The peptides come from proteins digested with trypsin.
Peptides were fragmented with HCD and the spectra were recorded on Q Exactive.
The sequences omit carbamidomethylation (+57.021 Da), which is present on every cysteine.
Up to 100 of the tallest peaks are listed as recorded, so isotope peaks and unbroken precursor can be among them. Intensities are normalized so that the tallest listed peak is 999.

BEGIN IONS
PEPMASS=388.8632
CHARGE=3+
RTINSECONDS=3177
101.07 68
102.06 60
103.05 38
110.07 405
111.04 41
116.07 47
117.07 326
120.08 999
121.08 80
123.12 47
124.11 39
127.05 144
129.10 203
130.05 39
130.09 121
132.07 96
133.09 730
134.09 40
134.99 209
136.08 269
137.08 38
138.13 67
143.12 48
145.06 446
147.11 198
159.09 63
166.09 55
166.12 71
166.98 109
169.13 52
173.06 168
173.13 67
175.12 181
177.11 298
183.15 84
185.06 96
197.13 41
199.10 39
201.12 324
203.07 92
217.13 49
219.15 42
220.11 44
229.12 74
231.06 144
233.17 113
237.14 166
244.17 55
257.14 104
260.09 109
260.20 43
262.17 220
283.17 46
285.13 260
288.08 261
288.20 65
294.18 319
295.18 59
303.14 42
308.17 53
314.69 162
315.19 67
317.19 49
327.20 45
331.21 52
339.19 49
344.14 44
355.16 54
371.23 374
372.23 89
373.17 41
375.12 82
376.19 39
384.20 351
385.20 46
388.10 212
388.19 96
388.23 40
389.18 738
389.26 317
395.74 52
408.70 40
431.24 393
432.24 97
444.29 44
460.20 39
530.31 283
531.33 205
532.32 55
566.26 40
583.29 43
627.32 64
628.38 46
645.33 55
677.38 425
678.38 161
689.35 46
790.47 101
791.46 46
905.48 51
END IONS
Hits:
#1 SGDDLFVHFK [0.99]
Chemical formula: C54H77N13O16
Calculated monoisotopic mass: 1163.5611 Da
Explained intensity: 41%
Bond coverage: 8 of 9
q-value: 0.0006
Observed mass: 1163.568 Da
Termini: one end was not made by the enzyme
Labelled peaks:
mz,ion
147.11,y1
294.18,y2
431.24,y3
530.31,y4
677.38,y5
339.19,y5^2
790.47,y6
395.74,y6^2
145.06,b2
260.09,b3
375.12,b4
129.10,y1-18
130.09,y1-17
127.05,b2-18
117.07,a2
288.08,int GDD
344.14,int DDL
376.19,int DLF
384.20,int FVH
110.07,immonium H
120.08,immonium F
121.08,immonium F 13C
295.18,y2 13C
385.20,int FVH 13C
432.24,y3 13C
678.38,y5 13C